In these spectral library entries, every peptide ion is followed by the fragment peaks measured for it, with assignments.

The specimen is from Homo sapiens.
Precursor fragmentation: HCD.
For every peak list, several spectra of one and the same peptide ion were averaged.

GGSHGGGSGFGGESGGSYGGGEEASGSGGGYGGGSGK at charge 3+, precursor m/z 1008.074
102.055	7	imm E
110.071	13	imm H
115.050	6	b2
120.080	12	imm F
129.102	8	y1-H2O
136.075	56	imm Y
145.061	10	GS internal
147.113	5	y1
184.071	6	b3-H2O
187.071	20	GE internal
202.082	11	b3
204.134	14	y2
223.107	6	y6-NH3++
244.092	14	GGE internal
271.103	8	?
291.166	14	y3
301.114	9	GGGE internal
311.146	6	a4
339.141	10	b4
348.188	19	y4
385.147	6	?
396.162	9	b5
405.209	33	y5
453.183	9	b6
461.178	6	?
462.231	84	y6
510.205	11	b7
548.210	7	?
575.220	6	?
577.270	8	?
579.227	7	b8-H2O
597.237	14	b8
625.294	24	y7
636.249	8	b9-H2O
654.259	16	b9
682.316	28	y8
719.274	5	?
739.337	32	y9
773.331	15	a10
796.358	65	y10
801.327	41	b10
858.349	22	b11
883.391	38	y11
915.371	20	b12
922.400	6	y12-H2O
940.412	84	y12
1016.417	7	a13
1027.443	100	y13
1044.413	40	b13
1080.469	6	y14-H2O
1098.480	56	y14
1113.437	9	b14-H2O
1131.445	16	b14
1188.469	11	b15
1209.509	8	y15-H2O
1227.520	27	y15
1245.489	14	b16
1314.511	15	b17-H2O
1332.519	14	b17
1413.587	7	y17
1470.608	10	y18
1478.574	5	?
1495.583	8	b18
1527.630	24	y19
Conf.: 0.99

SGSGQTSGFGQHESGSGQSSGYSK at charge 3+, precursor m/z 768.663
120.081	22	imm F
129.065	9	?
129.102	38	y1-H2O
130.086	10	y1-NH3
136.075	50	imm Y
145.061	100	b2
147.076	8	SS-CO internal
147.112	20	y1
157.060	9	SS-H2O internal
162.087	11	?
169.060	18	?
175.071	9	SS internal
175.118	7	?
184.071	9	GSG-H2O internal
186.087	41	GQ internal
187.072	12	?
196.072	9	?
202.082	7	GSG internal
204.097	8	a3
214.082	35	b3-H2O
216.134	12	y2-H2O
219.111	10	?
232.092	36	b3
234.145	60	y2
238.082	8	?
244.092	8	?
255.109	13	SGQ-H2O internal
256.092	10	?
267.108	11	HE internal
271.103	34	b4-H2O
273.119	27	SGQ internal
288.130	12	?
289.114	16	b4
306.141	17	?
354.141	7	HES internal
382.136	14	?
397.208	14	y3
399.162	14	b5-H2O
400.148	11	b5-NH3
417.172	13	b5
454.229	27	y4
541.262	23	y5
628.293	43	y6
655.783	27	y13++
656.284	27	y13++ isotope
715.313	8	?
743.313	12	?
748.324	19	y15++
813.369	24	y8
821.859	9	y16++
844.353	9	?
850.368	40	y17++
885.376	12	y18-NH3++
893.884	57	y18++
900.406	12	y9
935.403	12	y19-H2O++
935.906	16	y19-H2O++ isotope
944.406	71	y19++
957.426	35	y10
999.927	9	y20-NH3++
1036.944	8	y21++
1044.455	76	y11
1173.501	47	y12
1310.561	26	y13
Conf.: 0.99

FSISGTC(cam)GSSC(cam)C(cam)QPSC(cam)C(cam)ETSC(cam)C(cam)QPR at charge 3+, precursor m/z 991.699
101.071	11	imm Q
105.066	6	?
116.017	8	?
120.081	15	imm F
129.102	19	?
133.043	97	imm C(cam)
139.050	8	?
157.097	10	PS-CO internal
173.129	38	SI-CO internal
175.119	30	y1
178.065	40	?
178.250	55	?
179.049	19	?
185.092	14	PS internal
201.124	32	SI internal
203.103	28	?
207.080	8	?
230.059	7	SC(cam)-H2O internal
235.108	13	b2
243.134	7	?
248.070	21	SC(cam) internal
255.145	10	y2-NH3
258.091	13	?
262.086	6	TC(cam) internal
272.172	100	y2
289.097	34	C(cam)Q internal
290.081	12	C(cam)E internal
314.209	10	?
317.092	12	?
321.069	31	C(cam)C(cam) internal
327.113	18	PSC(cam)-H2O internal
330.182	11	b3-H2O
338.096	7	?
345.123	23	PSC(cam) internal
386.150	8	C(cam)QP internal
400.230	22	y3
408.102	7	SC(cam)C(cam) internal
410.204	6	?
414.145	6	?
445.151	8	?
449.127	24	C(cam)C(cam)Q internal
505.154	9	PSC(cam)C(cam) internal
560.262	28	y4
634.198	9	PSC(cam)C(cam)E internal
679.242	6	y10++
680.304	7	?
720.293	31	y5
771.285	60	y12++
807.325	66	y6
826.313	6	y13-H2O++
826.810	7	y13-H2O++ isotope
834.378	19	?
850.047	7	?
908.373	67	y7
966.409	6	b10-H2O
994.407	10	?
1037.413	42	y8
1197.447	50	y9
1274.570	7	?
1330.518	10	?
1357.476	22	y10
1414.663	7	?
1444.506	15	y11
1541.564	65	y12
Conf.: 0.99

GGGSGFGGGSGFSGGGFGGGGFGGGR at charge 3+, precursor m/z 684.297
120.080	100	imm F
120.089	7	?
127.049	4	GS-H2O internal
129.102	17	?
130.064	2	?
136.075	10	?
145.060	3	GS internal
147.112	6	?
158.092	3	y1-NH3
159.090	5	?
172.071	6	b3
173.128	5	?
175.118	11	y1
177.102	14	GF-CO internal
184.071	3	GGS-H2O internal
187.107	2	?
197.128	4	?
201.122	5	?
202.082	3	GGS internal
205.097	8	GF internal
214.082	3	?
215.138	3	?
216.097	4	?
217.097	2	?
229.094	5	GGGG internal
241.094	2	b4-H2O
244.108	2	?
259.104	6	b4
274.119	5	?
289.162	5	y3
291.145	4	?
298.116	5	b5-H2O
316.125	3	b5
319.140	4	GFGG internal
329.156	4	y4-NH3
331.141	3	?
346.184	25	y4
348.166	6	?
361.152	3	?
378.178	2	?
388.161	4	?
400.162	3	?
435.199	5	a6
445.183	12	b6-H2O
463.194	3	b6
493.252	6	y5
502.206	5	b7-H2O
550.274	13	y6
563.227	4	?
586.219	2	?
595.226	7	?
607.297	17	y7
664.318	32	y8
704.308	3	y9-NH3
721.338	83	y9
760.301	2	b11-H2O
868.403	8	y10
907.373	2	b12-H2O
925.422	6	y11
982.452	4	y12
1034.489	14	?
1039.474	6	y13
1126.487	4	?
1165.467	2	b16-H2O
Conf.: 0.99